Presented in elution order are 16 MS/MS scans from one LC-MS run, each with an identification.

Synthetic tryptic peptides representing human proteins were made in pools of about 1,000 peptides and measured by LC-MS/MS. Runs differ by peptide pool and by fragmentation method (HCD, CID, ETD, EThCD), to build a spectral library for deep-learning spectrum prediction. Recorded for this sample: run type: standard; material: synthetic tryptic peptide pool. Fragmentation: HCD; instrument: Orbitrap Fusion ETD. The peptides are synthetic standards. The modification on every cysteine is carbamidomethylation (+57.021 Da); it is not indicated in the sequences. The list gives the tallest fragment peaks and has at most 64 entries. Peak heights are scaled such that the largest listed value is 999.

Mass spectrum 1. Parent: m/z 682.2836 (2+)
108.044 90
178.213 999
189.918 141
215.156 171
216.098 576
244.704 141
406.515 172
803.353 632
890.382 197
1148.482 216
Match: SQEESPEGDTER
Reliability: 90%
Explained intensity: 49%
Measured neutral mass: 1362.553 Da
Stretches of unproven order: S1-Q2, P6-R12
Peak labels:
216.10: b2
803.35: y7
890.38: y8
1148.48: y10

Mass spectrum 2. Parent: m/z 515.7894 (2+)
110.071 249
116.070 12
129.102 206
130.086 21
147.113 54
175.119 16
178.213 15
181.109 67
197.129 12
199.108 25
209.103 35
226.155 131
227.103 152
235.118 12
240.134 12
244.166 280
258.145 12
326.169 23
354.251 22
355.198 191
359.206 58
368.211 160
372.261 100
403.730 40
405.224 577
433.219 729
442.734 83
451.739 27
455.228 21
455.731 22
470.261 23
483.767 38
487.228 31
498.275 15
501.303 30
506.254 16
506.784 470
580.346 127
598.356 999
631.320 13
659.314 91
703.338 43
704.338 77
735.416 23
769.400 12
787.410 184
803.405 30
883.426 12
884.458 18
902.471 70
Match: (-17.03)-QLAHPEKPK
Reliability: 99%
Explained intensity: 91%
Measured neutral mass: 1029.564 Da
Stretches of unproven order: Q1-L2
Peak labels:
110.07: immonium H
129.10: y1-H2O
130.09: y1-NH3
147.11: y1
181.11: internal-AH-CO
197.13: a2
199.11: internal-PE-CO
209.10: internal-AH
226.16: y2-H2O
227.10: internal-PE
235.12: internal-HP
240.13: internal-EK-H2O
244.17: y2
258.15: internal-EK
354.25: y3-H2O
355.20: internal-PEK
359.21: y6-H2O++
368.21: y6++
372.26: y3
403.73: y7++
405.22: a4
433.22: b4
442.73: b8++
501.30: y4
506.78: precursor-H2O++
580.35: y5-H2O
598.36: y5
631.32: a6
659.31: b6
735.42: y6
769.40: b7-H2O
787.41: b7
884.46: b8

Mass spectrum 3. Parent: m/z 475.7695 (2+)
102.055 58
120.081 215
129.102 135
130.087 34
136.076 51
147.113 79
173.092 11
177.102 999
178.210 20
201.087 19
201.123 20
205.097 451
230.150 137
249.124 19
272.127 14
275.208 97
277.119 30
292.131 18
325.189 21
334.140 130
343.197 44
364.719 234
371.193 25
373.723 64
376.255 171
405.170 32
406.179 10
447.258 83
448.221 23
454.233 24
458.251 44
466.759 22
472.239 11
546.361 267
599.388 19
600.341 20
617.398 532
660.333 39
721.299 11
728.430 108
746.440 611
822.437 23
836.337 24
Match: GFEAAVTKK
Reliability: 99%
Explained intensity: 93%
Measured neutral mass: 949.524 Da
Stretches of unproven order: A5-V6
Peak labels:
102.06: immonium E
120.08: immonium F
129.10: y1-H2O
130.09: y1-NH3
147.11: y1
173.09: internal-EA-CO
177.10: a2
201.09: internal-EA
201.12: internal-VT
205.10: b2
230.15: internal-TK
249.12: internal-FE-CO
272.13: internal-EAA
275.21: y2
277.12: internal-FE
334.14: b3
343.20: internal-AAVT
364.72: y7-H2O++
371.19: internal-EAAV
373.72: y7++
376.26: y3
447.26: y8++
466.76: precursor-H2O++
546.36: y5
599.39: y6-H2O
617.40: y6
728.43: y7-H2O
746.44: y7

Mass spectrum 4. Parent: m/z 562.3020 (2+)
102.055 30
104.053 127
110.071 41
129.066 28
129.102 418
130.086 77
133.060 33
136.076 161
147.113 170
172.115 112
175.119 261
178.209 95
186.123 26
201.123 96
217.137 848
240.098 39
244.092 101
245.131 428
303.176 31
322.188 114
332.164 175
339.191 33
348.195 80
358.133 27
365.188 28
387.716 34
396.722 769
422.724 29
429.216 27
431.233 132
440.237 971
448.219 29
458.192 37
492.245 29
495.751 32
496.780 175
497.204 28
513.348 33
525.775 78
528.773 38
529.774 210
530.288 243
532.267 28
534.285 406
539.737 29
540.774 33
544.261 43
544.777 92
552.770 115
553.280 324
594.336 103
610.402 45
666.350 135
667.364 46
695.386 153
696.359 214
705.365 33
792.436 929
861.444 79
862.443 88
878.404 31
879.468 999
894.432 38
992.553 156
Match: MLSPTYKQR
Reliability: 99%
Explained intensity: 64%
Measured neutral mass: 1122.589 Da
Stretches of unproven order: Y6-K7
Peak labels:
104.05: immonium M
136.08: immonium Y
175.12: y1
201.12: internal-LS
217.14: a2
245.13: b2
303.18: y2
332.16: b3
339.19: y5-H2O++
348.20: y5++
387.72: y6-H2O++
396.72: y6++
429.22: b4
431.23: y7-H2O++
440.24: y7++
496.78: y8++
594.34: y4
695.39: y5
792.44: y6
862.44: y7-NH3
879.47: y7
992.55: y8

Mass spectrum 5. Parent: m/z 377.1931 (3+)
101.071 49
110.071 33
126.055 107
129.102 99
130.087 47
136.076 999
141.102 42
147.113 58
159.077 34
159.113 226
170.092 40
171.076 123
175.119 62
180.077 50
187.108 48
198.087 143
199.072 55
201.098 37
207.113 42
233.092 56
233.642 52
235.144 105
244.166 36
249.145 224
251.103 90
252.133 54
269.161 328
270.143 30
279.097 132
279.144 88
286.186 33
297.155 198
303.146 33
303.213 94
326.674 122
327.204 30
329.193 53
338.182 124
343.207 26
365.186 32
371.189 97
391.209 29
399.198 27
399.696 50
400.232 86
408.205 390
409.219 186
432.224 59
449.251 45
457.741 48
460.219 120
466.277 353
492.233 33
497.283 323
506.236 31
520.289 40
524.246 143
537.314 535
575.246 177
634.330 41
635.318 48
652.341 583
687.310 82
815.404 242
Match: QSVYDAYRK
Reliability: 99%
Explained intensity: 71%
Measured neutral mass: 1128.557 Da
Stretches of unproven order: Q1-S2
Peak labels:
101.07: a1
129.10: y1-H2O
130.09: y1-NH3
136.08: immonium Y
147.11: y1
159.11: internal-SV-CO
187.11: internal-SV
198.09: b2-H2O
199.07: b2-NH3
233.64: y3++
251.10: internal-YD-CO
269.16: y4++
279.10: internal-YD
286.19: y2-NH3
297.16: b3-H2O
303.21: y2
326.67: y5++
371.19: precursor-H2O+++
391.21: internal-AYR
399.20: y6-H2O++
399.70: y6-NH3++
408.21: y6++
449.25: y3-NH3
457.74: y7++
460.22: b4-H2O
466.28: y3
492.23: b8++
506.24: internal-DAYR
520.29: y4-NH3
537.31: y4
575.25: b5-H2O
634.33: y5-H2O
635.32: y5-NH3
652.34: y5
815.40: y6

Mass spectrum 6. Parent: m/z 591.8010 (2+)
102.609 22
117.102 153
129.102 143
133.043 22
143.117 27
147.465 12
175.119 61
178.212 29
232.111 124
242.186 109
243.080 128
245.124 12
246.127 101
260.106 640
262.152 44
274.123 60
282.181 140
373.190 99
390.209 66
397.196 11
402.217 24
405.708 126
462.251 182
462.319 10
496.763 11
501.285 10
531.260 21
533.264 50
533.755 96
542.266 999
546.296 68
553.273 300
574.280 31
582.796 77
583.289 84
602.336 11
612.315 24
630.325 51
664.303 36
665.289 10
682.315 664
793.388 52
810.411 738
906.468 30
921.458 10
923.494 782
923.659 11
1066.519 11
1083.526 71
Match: VCLKEYQSR
Reliability: 99%
Explained intensity: 88%
Measured neutral mass: 1181.587 Da
Stretches of unproven order: none
Peak labels:
133.04: immonium C(cam)
175.12: y1
232.11: a2
242.19: internal-LK
245.12: y2-NH3
246.13: internal-CL-CO
260.11: b2
262.15: y2
274.12: internal-CL
373.19: b3
390.21: y3
397.20: b6++
402.22: internal-CLK
405.71: y6++
462.25: y7++
501.29: b4
531.26: internal-CLKE
533.26: y8-H2O++
533.76: y8-NH3++
542.27: y8++
553.27: y4
582.80: precursor-H2O++
583.29: precursor-NH3++
602.34: a5
612.32: b5-H2O
630.33: b5
664.30: y5-H2O
665.29: y5-NH3
682.32: y5
793.39: b6
810.41: y6
906.47: y7-NH3
921.46: b7
923.49: y7
1083.53: y8

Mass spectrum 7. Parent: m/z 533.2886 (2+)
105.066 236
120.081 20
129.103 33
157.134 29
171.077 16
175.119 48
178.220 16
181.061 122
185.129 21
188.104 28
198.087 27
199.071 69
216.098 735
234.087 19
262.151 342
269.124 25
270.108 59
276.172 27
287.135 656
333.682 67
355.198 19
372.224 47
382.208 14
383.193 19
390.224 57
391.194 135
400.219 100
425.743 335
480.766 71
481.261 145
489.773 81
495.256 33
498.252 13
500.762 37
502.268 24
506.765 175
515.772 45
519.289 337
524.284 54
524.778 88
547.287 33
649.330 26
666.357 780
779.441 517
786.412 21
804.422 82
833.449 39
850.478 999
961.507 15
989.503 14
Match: SQALFKESR
Reliability: 99%
Explained intensity: 88%
Measured neutral mass: 1064.563 Da
Stretches of unproven order: none
Peak labels:
120.08: immonium F
157.13: internal-AL-CO
175.12: y1
185.13: internal-AL
188.10: a2
198.09: b2-H2O
199.07: b2-NH3
216.10: b2
262.15: y2
269.12: b3-H2O
270.11: b3-NH3
276.17: internal-FK
287.14: b3
333.68: y5++
372.22: a4
382.21: b4-H2O
383.19: b4-NH3
390.22: y6++
391.19: y3
400.22: b4
425.74: y7++
480.77: y8-H2O++
481.26: y8-NH3++
489.77: y8++
519.29: y4
524.28: precursor-H2O++
524.78: precursor-NH3++
547.29: b5
649.33: y5-NH3
666.36: y5
779.44: y6
786.41: b7-H2O
804.42: b7
833.45: y7-NH3
850.48: y7
961.51: y8-NH3

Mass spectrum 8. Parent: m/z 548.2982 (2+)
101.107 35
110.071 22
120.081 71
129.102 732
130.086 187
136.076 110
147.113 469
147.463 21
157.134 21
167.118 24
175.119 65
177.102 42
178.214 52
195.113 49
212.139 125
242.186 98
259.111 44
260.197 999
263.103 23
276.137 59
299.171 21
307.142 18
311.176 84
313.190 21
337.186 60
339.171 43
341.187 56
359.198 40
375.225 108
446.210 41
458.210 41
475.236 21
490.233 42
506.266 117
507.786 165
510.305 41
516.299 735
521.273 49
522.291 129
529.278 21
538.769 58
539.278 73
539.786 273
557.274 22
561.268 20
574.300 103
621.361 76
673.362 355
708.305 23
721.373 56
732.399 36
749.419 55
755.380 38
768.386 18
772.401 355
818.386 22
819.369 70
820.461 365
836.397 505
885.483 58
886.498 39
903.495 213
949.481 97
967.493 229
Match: KM(+15.99)AQVFDLK
Reliability: 99%
Explained intensity: 80%
Measured neutral mass: 1094.582 Da
Stretches of unproven order: none
Peak labels:
101.11: a1
120.08: immonium F
129.10: y1-H2O
130.09: y1-NH3
147.11: y1
212.14: b2-CH4SO
242.19: y2-H2O
259.11: b2-NH3
260.20: y2
263.10: internal-FD
276.14: b2
299.17: internal-AQV
375.23: y3
446.21: internal-M(+15.99)AQV
458.21: b4-NH3
475.24: b4
490.23: internal-QVFD
510.31: b5-CH4SO
516.30: precursor-CH4SO++
522.29: y4
539.79: precursor-NH3++
557.27: b5-NH3
574.30: b5
621.36: y5
721.37: b6
732.40: y6-NH3
749.42: y6
772.40: b7-CH4SO
818.39: b7-H2O
819.37: b7-NH3
820.46: y7
836.40: b7
885.48: b8-CH4SO
886.50: b8-CH4SO 13C
903.50: y8-CH4SO
949.48: b8
967.49: y8

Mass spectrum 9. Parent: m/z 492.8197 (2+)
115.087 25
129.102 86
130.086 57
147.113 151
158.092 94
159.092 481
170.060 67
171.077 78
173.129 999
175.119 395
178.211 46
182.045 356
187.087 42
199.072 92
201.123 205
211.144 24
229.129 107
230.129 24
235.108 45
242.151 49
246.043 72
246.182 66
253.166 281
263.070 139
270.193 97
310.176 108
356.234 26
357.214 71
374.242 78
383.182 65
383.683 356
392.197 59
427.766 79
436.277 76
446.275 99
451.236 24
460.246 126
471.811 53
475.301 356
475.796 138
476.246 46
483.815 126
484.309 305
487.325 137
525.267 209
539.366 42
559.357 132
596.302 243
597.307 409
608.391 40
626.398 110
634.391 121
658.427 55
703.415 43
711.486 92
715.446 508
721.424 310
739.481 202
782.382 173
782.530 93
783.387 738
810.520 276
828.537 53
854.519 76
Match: LRGVLSLAR
Reliability: 99%
Explained intensity: 33%
Measured neutral mass: 983.625 Da
Stretches of unproven order: none
Peak labels:
158.09: y1-NH3
175.12: y1
229.13: y2-NH3
230.13: y2-NH3 13C
253.17: b2-NH3
270.19: b2
357.21: internal-GVLS
427.77: y8-NH3++
436.28: y8++
446.28: y4
483.82: precursor-H2O++
484.31: precursor-NH3++
539.37: b5
559.36: y5
608.39: b6-H2O
626.40: b6
658.43: y6
711.49: a7
715.45: y7
739.48: b7
782.53: a8
810.52: b8
854.52: y8-NH3

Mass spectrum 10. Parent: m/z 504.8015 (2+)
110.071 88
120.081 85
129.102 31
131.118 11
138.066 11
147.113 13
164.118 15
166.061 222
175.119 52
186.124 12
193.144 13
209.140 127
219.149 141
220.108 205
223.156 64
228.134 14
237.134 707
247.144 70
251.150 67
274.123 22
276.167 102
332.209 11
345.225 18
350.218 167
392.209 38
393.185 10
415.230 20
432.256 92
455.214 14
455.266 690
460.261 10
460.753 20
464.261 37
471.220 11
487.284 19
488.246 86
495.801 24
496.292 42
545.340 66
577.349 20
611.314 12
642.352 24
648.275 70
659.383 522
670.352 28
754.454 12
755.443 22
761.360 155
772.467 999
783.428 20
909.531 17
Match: VHINISGLR
Reliability: 99%
Explained intensity: 73%
Measured neutral mass: 1007.588 Da
Stretches of unproven order: G7-L8
Peak labels:
110.07: immonium H
175.12: y1
209.14: a2
223.16: internal-HI-CO
228.13: internal-IN
237.13: b2
251.15: internal-HI
332.21: b3-H2O
345.23: y3
350.22: b3
415.23: y4-NH3
432.26: y4
455.27: y8++
464.26: b4
495.80: precursor-H2O++
496.29: precursor-NH3++
545.34: y5
577.35: b5
642.35: y6-NH3
659.38: y6
754.45: y7-H2O
755.44: y7-NH3
772.47: y7
909.53: y8

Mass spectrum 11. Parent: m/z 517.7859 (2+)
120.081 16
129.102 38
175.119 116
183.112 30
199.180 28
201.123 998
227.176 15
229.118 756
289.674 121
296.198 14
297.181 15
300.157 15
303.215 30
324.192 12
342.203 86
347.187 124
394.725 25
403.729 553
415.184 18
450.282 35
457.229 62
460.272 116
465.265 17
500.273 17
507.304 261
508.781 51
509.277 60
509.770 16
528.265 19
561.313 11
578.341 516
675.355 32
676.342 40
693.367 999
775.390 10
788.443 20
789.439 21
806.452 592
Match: DLLDAGFKR
Reliability: 99%
Explained intensity: 97%
Measured neutral mass: 1033.557 Da
Stretches of unproven order: none
Peak labels:
120.08: immonium F
175.12: y1
199.18: internal-LL-CO
201.12: a2
227.18: internal-LL
229.12: b2
289.67: y5++
300.16: internal-LDA
303.22: y2
324.19: b3-H2O
342.20: b3
347.19: y6++
394.73: y7-H2O++
403.73: y7++
450.28: y3
457.23: b4
460.27: y8++
500.27: a5
507.30: y4
508.78: precursor-H2O++
509.28: precursor-H2O++ 13C
509.77: precursor-H2O++ 13C2
528.27: b5
561.31: y5-NH3
578.34: y5
675.36: y6-H2O
676.34: y6-NH3
693.37: y6
788.44: y7-H2O
806.45: y7

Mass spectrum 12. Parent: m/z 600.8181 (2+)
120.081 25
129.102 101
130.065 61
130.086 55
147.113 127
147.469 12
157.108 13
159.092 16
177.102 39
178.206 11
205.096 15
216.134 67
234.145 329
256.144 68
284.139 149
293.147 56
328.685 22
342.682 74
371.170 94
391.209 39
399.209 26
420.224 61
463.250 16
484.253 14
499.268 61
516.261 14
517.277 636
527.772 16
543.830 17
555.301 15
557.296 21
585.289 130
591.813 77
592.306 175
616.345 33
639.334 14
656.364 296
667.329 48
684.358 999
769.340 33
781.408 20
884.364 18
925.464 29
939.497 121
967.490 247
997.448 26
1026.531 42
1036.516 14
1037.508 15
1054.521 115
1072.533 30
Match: RNQWVPWSK
Reliability: 99%
Explained intensity: 90%
Measured neutral mass: 1199.622 Da
Stretches of unproven order: R1-Q3
Peak labels:
129.10: y1-H2O
130.09: y1-NH3
147.11: y1
159.09: immonium W
216.13: y2-H2O
234.15: y2
284.14: b4-H2O++
293.15: b4++
342.68: b5++
371.17: internal-PWS
391.21: b6++
399.21: b3
420.22: y3
484.25: b7++
499.27: y4-H2O
517.28: y4
557.30: a4
585.29: b4
591.81: precursor-H2O++
592.31: precursor-NH3++
616.35: y5
656.36: a5
667.33: b5-NH3
684.36: b5
781.41: b6
939.50: a7
967.49: b7
1026.53: a8
1036.52: b8-H2O
1037.51: b8-H2O 13C
1054.52: b8

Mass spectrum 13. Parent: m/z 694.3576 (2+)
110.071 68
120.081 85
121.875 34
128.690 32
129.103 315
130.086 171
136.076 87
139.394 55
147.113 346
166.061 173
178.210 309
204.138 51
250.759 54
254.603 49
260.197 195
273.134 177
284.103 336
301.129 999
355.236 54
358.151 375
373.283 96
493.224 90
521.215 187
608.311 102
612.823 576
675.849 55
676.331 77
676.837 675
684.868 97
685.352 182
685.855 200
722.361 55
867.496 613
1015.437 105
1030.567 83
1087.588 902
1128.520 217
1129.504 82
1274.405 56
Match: YHGYPYSFLIK
Reliability: 99%
Explained intensity: 74%
Measured neutral mass: 1386.701 Da
Stretches of unproven order: P5-F8
Peak labels:
110.07: immonium H
120.08: immonium F
129.10: y1-H2O
130.09: y1-NH3
136.08: immonium Y
147.11: y1
260.20: y2
273.13: a2
301.13: b2
358.15: b3
373.28: y3
493.22: a4
521.22: b4
608.31: internal-PYSFL
612.82: y10++
685.35: precursor-H2O++
685.86: precursor-H2O++ 13C
867.50: y7
1015.44: b8
1030.57: y8
1087.59: y9
1128.52: b9
1129.50: b9 13C

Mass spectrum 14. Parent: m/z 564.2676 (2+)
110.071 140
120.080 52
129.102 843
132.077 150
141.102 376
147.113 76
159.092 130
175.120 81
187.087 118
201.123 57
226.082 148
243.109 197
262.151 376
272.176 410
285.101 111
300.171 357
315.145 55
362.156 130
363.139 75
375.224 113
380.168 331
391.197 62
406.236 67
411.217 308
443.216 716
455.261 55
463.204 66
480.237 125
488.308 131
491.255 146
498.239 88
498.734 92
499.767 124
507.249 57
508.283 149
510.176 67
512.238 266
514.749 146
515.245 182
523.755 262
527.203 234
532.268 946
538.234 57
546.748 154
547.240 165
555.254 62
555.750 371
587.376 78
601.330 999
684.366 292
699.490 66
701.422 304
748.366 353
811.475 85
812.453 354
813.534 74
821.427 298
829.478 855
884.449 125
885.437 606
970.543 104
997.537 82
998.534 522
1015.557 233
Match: NQHM(+15.99)PLESR
Reliability: 99%
Explained intensity: 43%
Measured neutral mass: 1126.521 Da
Stretches of unproven order: P5-L6
Peak labels:
110.07: immonium H
175.12: y1
226.08: b2-NH3
243.11: b2
262.15: y2
362.16: b3-H2O
363.14: b3-NH3
380.17: b3
391.20: y3
411.22: y7-CH4SO++
443.22: y7++
463.20: b4-CH4SO
498.24: y8-H2O++
498.73: y8-NH3++
507.25: y8++
510.18: b4-NH3
527.20: b4
532.27: precursor-CH4SO++
555.75: precursor-NH3++
601.33: y5
684.37: y6-CH4SO
748.37: y6
821.43: y7-CH4SO
Likely interfering peptide: LWQNVLLDK (2+), giving y1 147.11, b2 300.17, y3 375.22, y4 488.31, y5 587.38, y6 701.42, y7 829.48, y8 1015.56

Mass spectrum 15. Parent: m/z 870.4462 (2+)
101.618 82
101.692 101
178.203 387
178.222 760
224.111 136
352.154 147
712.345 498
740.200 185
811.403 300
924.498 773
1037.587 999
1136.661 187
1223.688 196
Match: LECNSVILVYCTLR
Reliability: 90%
Explained intensity: 62%
Measured neutral mass: 1738.878 Da
Stretches of unproven order: L1-N4, Y10-R14
Peak labels:
712.35: y5
811.40: y6
924.50: y7
1037.59: y8
1136.66: y9
1223.69: y10

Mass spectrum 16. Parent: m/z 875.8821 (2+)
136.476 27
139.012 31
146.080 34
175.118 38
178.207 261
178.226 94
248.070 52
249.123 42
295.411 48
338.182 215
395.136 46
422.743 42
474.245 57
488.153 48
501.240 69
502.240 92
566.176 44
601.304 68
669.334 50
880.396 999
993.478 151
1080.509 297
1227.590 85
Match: EFSCFSLPSGWDYR
Reliability: 90%
Explained intensity: 67%
Measured neutral mass: 1749.750 Da
Stretches of unproven order: E1-C4, P8-D12
Peak labels:
175.12: y1
248.07: internal-SC
249.12: a2
338.18: y2
395.14: internal-FSC
880.40: y7
993.48: y8
1080.51: y9
1227.59: y10